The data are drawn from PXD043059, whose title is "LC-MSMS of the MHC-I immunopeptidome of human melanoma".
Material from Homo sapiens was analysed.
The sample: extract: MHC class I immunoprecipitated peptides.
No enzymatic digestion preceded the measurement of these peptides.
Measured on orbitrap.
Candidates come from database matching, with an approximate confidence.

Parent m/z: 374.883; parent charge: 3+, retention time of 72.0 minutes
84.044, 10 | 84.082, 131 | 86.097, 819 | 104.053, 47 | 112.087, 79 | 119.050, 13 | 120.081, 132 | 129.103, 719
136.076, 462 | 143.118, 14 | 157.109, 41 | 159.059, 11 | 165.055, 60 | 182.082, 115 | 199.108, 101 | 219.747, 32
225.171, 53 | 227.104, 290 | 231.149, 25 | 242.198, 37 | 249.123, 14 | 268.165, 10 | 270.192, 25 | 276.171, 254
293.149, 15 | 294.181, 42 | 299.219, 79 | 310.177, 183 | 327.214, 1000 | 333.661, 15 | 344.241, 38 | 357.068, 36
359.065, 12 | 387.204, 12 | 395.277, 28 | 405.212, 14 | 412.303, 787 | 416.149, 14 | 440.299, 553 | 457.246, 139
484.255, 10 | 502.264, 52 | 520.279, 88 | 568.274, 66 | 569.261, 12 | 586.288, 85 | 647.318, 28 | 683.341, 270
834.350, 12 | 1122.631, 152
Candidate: RIGIPEFKY
How sure: 99%
PTMs: none
Taxon: Homo sapiens
Measured neutral mass: 1121.627 Da
Fragment annotation: 182.082 [y1] | 310.177 [y2] | 457.246 [y3] | 586.288 [y4] | 683.341 [y5] | 270.192 [b2] | 327.214 [b3] | 440.299 [b4] | 293.149 [y2-17] | 568.274 [y4-18] | 569.261 [y4-17] | 333.661 [y5-17^2+] | 242.198 [a2] | 299.219 [a3] | 412.303 [a4] | 1122.631 [precursor] | 199.108 [int. PE-28] | 227.104 [int. PE] | 268.165 [int. GIP] | 276.171 [int. FK] | 387.204 [int. EFK-18] | 405.212 [int. EFK] | 502.264 [int. PEFK] | 84.044 [immonium E-18] | 84.082 [immonium K-17] | 86.097 [immonium L/I] | 112.087 [immonium R-17] | 120.081 [immonium F] | 136.076 [immonium Y]